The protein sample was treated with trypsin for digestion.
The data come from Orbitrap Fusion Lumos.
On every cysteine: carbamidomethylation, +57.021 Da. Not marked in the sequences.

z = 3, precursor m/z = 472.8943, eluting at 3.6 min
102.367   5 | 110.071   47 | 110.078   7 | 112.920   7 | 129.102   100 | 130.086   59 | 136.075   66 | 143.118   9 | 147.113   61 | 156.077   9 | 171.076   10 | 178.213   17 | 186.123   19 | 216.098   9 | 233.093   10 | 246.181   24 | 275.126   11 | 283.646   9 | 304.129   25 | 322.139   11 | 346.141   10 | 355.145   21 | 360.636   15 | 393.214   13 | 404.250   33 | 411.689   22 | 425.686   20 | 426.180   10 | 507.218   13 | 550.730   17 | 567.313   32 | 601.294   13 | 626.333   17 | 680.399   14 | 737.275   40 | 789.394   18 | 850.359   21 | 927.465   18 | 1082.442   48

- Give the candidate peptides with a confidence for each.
  #1 TNHHSCLYSAVK: 99%

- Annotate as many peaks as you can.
  y1 147.113, y2 246.181, y4 404.250, y5 567.313, y6 680.399, y8 927.465, y10^2+ 601.294, b2 216.098, b6 737.275, b7 850.359, b7^2+ 425.686, b8^2+ 507.218, b9^2+ 550.730, y1-H2O 129.102, y1-NH3 130.086, b9-H2O 1082.442, internal-HH 275.126, internal-YSA-H2O 304.129, internal-YSA 322.139, Imm-H 110.071, Imm-Y 136.075

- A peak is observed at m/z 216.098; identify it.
  m/z 216.098 = b2; the first 2 residues (TN), charge 1+.

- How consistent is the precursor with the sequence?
  The m/z should be 472.8945 in theory, so the error is -0.4 ppm.